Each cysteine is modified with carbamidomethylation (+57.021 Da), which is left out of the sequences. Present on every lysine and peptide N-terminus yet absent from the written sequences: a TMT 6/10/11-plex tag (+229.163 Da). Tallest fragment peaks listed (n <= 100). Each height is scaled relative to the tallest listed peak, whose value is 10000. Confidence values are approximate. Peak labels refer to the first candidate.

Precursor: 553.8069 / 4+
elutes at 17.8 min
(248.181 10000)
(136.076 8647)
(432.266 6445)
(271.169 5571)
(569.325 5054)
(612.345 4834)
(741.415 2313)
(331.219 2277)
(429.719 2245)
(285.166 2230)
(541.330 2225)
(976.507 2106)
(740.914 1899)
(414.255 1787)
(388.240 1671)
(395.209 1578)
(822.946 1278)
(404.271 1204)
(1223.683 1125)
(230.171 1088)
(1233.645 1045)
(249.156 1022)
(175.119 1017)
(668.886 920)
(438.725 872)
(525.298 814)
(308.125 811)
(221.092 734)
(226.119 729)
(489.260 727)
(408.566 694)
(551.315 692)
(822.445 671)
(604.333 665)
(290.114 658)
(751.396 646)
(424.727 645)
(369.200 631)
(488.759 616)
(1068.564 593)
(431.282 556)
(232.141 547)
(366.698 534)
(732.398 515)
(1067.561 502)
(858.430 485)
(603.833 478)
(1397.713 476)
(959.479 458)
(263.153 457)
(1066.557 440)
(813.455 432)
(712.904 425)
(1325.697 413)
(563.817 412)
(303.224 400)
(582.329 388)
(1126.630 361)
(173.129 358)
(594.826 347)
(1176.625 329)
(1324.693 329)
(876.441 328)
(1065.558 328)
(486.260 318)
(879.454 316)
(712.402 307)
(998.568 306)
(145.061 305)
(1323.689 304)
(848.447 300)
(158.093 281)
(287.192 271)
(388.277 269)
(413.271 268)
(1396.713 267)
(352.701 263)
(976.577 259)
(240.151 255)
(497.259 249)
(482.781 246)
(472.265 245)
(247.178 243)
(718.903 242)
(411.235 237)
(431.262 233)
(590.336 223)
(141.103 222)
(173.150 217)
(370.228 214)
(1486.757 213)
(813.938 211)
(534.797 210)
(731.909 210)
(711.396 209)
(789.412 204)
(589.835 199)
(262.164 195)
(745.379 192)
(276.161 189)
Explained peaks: none
Peptide call: no reliable match
Measured neutral mass: 2211.198 Da

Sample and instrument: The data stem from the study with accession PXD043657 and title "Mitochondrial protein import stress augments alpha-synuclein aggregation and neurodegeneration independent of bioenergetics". Sample: Mus musculus. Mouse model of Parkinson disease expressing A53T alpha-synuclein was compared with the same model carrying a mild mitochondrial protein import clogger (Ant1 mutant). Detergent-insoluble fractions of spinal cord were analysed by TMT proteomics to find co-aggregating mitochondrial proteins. Sample details: material: spinal cord, Triton X-100 insoluble fraction; extract: 0.5% Triton X-100 insoluble fraction. The digesting enzyme was trypsin. Analysis was carried out on Orbitrap Fusion Lumos.